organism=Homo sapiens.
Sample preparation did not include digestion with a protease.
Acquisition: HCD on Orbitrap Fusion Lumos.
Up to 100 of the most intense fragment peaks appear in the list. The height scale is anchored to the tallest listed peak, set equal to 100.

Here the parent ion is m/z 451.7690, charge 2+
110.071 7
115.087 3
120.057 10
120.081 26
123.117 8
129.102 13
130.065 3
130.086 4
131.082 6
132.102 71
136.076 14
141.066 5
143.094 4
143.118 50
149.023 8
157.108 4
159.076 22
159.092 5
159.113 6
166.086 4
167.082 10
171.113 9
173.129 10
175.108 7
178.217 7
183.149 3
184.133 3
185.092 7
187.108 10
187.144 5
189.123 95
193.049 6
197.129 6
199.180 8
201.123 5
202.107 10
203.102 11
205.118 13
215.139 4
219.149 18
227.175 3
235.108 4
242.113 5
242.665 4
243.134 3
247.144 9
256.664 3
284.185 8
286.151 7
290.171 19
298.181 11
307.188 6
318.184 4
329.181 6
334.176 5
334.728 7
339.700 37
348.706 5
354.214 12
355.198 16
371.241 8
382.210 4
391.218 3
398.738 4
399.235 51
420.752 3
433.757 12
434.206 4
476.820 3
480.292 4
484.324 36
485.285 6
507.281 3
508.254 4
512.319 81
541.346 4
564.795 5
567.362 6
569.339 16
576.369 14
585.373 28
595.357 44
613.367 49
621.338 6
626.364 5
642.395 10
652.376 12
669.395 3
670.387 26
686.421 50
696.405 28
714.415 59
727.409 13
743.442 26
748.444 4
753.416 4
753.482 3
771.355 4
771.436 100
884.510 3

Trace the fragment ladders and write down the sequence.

Precursor neutral mass is 901.523 Da (m/z 451.7690, charge state 2+).

Reading from the C-terminal end, the y series starts at water plus a proton (19.018):
y1 132.102: +113.084 = L/I
y2 189.123: +57.021 = G
y3 290.171: +101.048 = T
y4 391.218: +101.047 = T
Last y ion to MH+: 511.31 = a gap that this step does not resolve

Reading from the N-terminal end, the b series starts at a proton (1.007):
b2 286.151: +285.144 = tentatively E + R, or V + W, order unknown
b3 399.235: +113.084 = L/I
b4 512.319: +113.084 = L/I
b5 613.367: +101.048 = T
b6 714.415: +101.048 = T
b7 771.436: +57.021 = G
Step from the final b ion to the whole peptide (MH+ - H2O): 113.08 = L/I

Reading, N- to C-terminus: [285.144 Da]LLTTGL (unresolved stretches are given as masses). Leu and Ile weigh the same, so both are written L.

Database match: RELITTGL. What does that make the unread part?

RE accounts for the 285.144 gap (calc. 285.144).
Whole peptide: calculated 901.523 Da, measured 901.523.

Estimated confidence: 0.99
Peak labels:
132.10  y(1)
189.12  y(2)
290.17  y(3)
391.22  y(4)
286.15  b(2)
399.24  b(3)
512.32  b(4)
256.66  b(4)++
613.37  b(5)
307.19  b(5)++
714.42  b(6)
771.44  b(7)
171.11  y(2)-H2O
382.21  b(3)-NH3
595.36  b(5)-H2O
298.18  b(5)-H2O++
696.41  b(6)-H2O
348.71  b(6)-H2O++
371.24  a(3)
484.32  a(4)
585.37  a(5)
686.42  a(6)
743.44  a(7)
131.08  int TG-CO
141.07  int TG-H2O
159.08  int TG
175.11  int TT-CO
185.09  int TT-H2O
187.14  int IT-CO
197.13  int IT-H2O
199.18  int LI-CO
203.10  int TT
215.14  int IT
227.18  int LI
243.13  int EL